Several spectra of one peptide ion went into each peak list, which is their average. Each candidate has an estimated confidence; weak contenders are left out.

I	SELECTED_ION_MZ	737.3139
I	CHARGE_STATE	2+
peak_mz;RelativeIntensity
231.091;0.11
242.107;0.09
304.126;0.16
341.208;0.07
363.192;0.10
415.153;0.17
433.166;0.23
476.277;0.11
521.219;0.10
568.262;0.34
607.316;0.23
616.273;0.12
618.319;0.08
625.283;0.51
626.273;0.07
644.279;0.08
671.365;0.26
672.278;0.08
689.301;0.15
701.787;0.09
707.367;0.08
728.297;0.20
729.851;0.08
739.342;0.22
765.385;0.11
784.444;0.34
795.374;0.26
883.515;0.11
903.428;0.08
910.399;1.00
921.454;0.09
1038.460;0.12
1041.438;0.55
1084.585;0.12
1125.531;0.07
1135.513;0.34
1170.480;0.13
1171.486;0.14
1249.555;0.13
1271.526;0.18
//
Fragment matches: y8 at 910.399, y9 at 1041.438, y7 at 795.374, b4 at 433.166, y5 at 607.316, precursor-H2O(2+) at 728.297, y11 at 1271.526, b4-H2O at 415.153, b3 at 304.126, y10+i at 1171.486, y10 at 1170.480, y4 at 476.277, internal TE at 231.091, y9(2+) at 521.219, y3 at 363.192, y12(2+) at 701.787
Candidate peptides:
1. AMTEMN[Deamidated]GMMLSTR, firm, 99%
Chemical formula: C57H100N16O21S4
Monoisotopic mass: 1472.6132 Da
Matched intensity: 50%
Bond coverage: 9 of 12
Order not fixed by the main ion series: G7-M8, S11-R13

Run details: Sample source (organism): Zea mays. Spectra were acquired by CID fragmentation.